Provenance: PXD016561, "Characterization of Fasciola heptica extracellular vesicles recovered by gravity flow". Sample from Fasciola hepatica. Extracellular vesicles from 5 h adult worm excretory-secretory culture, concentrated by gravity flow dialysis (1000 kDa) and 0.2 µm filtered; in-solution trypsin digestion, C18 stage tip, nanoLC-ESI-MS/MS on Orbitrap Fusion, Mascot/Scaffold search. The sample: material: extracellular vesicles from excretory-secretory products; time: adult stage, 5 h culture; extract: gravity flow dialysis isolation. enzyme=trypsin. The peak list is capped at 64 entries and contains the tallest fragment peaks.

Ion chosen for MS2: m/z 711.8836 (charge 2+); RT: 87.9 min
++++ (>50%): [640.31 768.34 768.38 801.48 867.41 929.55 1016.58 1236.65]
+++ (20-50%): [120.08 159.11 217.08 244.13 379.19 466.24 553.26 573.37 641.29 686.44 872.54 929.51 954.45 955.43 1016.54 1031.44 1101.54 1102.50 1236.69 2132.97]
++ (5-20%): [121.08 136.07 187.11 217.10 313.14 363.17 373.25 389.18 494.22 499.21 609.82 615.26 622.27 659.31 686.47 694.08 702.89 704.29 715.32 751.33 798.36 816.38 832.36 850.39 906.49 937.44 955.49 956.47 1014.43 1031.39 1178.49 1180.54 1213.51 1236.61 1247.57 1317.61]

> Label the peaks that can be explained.
* 573.37 = y5
* 686.44 = y6
* 801.48 = y7
* 929.55 = y9
* 1016.58 = y10
* 1236.65 = y12
* 244.13 = b3
* 494.22 = b5
* 622.27 = b7
* 850.39 = b9
* 937.44 = b10
* 609.82 = y12-H2O^2
* 389.18 = b4-H2O
* 159.11 = a2
* 702.89 = prec-H2O^2
* 136.07 = immonium Y

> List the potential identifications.
SVGYSGADISIVVR (confidence 0.99)
Likely interfering peptide: TDTGAADALSQFSVQSSYQR, 3+, precursor 711.33. Ions: b2 217.08, y3 466.24, y5 640.31, b9 816.38, y8 954.45